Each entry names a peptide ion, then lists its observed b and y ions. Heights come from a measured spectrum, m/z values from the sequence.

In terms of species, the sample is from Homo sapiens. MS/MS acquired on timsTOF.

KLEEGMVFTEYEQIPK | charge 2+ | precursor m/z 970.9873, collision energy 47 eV
244.166/100 <y2+>
357.250/98 <y3+>
787.402/83 <b7+>
1035.518/75 <b9+>
500.271/70 <b4+>
688.333/48 <b6+>
934.470/47 <b8+>
1007.504/11 <y8+>

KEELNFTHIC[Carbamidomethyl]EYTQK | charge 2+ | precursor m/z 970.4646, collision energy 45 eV
862.430/100 <b7+>
999.489/92 <b8+>
941.440/90 <y7+>
1112.573/66 <b9+>
614.314/57 <b5+>
828.356/42 <y6+>

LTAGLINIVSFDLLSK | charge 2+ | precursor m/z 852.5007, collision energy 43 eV
569.366/100 <b6+>
796.493/75 <b8+>
460.313/73 <y4+>
456.282/67 <b5+>
683.409/66 <b7+>
575.340/63 <y5+>
343.198/62 <b4+>
908.509/50 <y8+>
895.561/47 <b9+>
809.440/44 <y7+>
1021.593/39 <y9+>
1248.720/37 <y11+>
1135.636/32 <y10+>

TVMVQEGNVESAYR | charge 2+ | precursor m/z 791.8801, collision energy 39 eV
625.294/100 <y5+>
332.164/97 <b3+>
838.405/92 <y7+>
1024.469/90 <y9+>
1152.528/86 <y10+>
496.251/82 <y4+>
431.232/77 <b4+>
724.362/75 <y6+>
688.333/63 <b6+>
895.427/63 <y8+>
409.219/42 <y3+>
559.291/41 <b5+>
859.398/32 <b8+>
958.466/29 <b9+>
1382.637/26 <y12+>
1251.596/24 <y11+>
338.182/16 <y2+>

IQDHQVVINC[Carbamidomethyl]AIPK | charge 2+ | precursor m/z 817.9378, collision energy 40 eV
244.166/100 <y2+>
933.515/96 <b8+>
820.431/65 <b7+>
1278.626/55 <b11+>
494.236/53 <b4+>
1013.581/48 <y9+>
622.294/46 <b5+>
1141.640/43 <y10+>
721.363/41 <b6+>
588.317/39 <y5+>
815.444/35 <y7+>
702.360/35 <y6+>
1391.710/29 <b12+>
1047.558/18 <b9+>
914.513/15 <y8+>

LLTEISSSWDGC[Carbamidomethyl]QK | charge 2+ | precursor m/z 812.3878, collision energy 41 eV
457.266/100 <b4+>
492.223/94 <y4+>
570.350/58 <b5+>
1397.600/52 <y12+>
1054.426/52 <y9+>
793.330/50 <y6+>
1296.552/44 <y11+>
227.175/39 <b2+>
967.394/34 <y8+>
435.202/23 <y3+>
880.362/22 <y7+>
1132.552/22 <b10+>
1167.510/19 <y10+>
607.250/16 <y5+>
657.382/16 <b6+>
744.414/14 <b7+>

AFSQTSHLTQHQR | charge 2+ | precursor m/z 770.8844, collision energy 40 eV
872.426/100 <b8+>
440.236/98 <y3+>
782.427/97 <y6+>
568.295/84 <y4+>
973.474/67 <b9+>
669.343/25 <y5+>

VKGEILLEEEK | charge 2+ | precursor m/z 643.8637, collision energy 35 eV
534.241/100 <y4+>
647.325/77 <y5+>
640.403/69 <b6+>
873.493/59 <y7+>
760.409/57 <y6+>
882.529/54 <b8+>
753.487/53 <b7+>
405.198/53 <y3+>
1002.535/48 <y8+>
527.319/47 <b5+>
1059.557/46 <y9+>
414.235/41 <b4+>

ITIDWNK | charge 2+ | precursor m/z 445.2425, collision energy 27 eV
562.262/100 <y4+>
447.235/69 <y3+>
261.156/56 <y2+>
776.394/45 <y6+>
675.346/43 <y5+>
443.250/41 <b4+>